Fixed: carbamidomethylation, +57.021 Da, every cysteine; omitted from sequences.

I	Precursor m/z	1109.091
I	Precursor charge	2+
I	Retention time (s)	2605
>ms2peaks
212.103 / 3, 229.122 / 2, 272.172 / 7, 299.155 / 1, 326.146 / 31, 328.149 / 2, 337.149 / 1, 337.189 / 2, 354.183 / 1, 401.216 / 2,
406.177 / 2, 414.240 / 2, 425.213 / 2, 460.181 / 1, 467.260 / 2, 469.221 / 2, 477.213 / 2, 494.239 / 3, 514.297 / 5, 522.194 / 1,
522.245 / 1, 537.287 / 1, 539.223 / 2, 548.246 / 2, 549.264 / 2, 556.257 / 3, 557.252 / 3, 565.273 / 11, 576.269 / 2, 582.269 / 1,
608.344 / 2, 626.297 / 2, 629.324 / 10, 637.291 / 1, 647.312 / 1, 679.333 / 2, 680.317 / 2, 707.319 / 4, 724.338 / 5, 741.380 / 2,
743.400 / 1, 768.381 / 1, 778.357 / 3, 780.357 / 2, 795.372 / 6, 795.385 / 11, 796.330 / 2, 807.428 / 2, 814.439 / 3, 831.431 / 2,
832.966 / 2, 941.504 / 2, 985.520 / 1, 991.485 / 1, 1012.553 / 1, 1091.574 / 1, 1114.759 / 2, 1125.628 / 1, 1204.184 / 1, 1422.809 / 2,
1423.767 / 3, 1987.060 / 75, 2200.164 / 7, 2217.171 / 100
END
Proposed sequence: MVPNNPAAPVTLAQAIDLEPR [99%]
Formula: C97H161N27O30S | Monoisotopic mass: 2216.1623 Da | Intensity explained: 77% | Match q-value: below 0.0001 | From protein: DNA polymerase III subunit alpha (dnaE1, B8GWS6) | Neutral mass: 2216.167 Da | Order not shown by the fragments: M1-V2, P3-N5, P6-A7, P9-T11, Q14-I16, P20-R21
Matched peaks: 272.172: y2 | 326.146: internal PNN | 337.189: internal PAAP | 401.216: y3 | 425.213: internal VPNN | 494.239: internal PNNPA | 514.297: y4 | 539.223: b5-NH3 | 556.257: b5 | 565.273: internal PNNPAA | 629.324: y5 | 707.319: b7-NH3 | 724.338: b7 | 778.357: b8-NH3 | 795.385: b8 | 941.504: y8 | 985.520: y19-NH3^2 | 1012.553: y9 | 1125.628: y10 | 1422.809: y13 | 1987.060: y19 | 2217.171: precursor

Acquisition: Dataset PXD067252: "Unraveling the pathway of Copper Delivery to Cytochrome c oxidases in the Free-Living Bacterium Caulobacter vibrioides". Species sampled: Caulobacter vibrioides NA1000. Conditions of this sample: strain: NA1000; material: whole cells. Protein digestion was performed with trypsin. MS used: timsTOF Pro.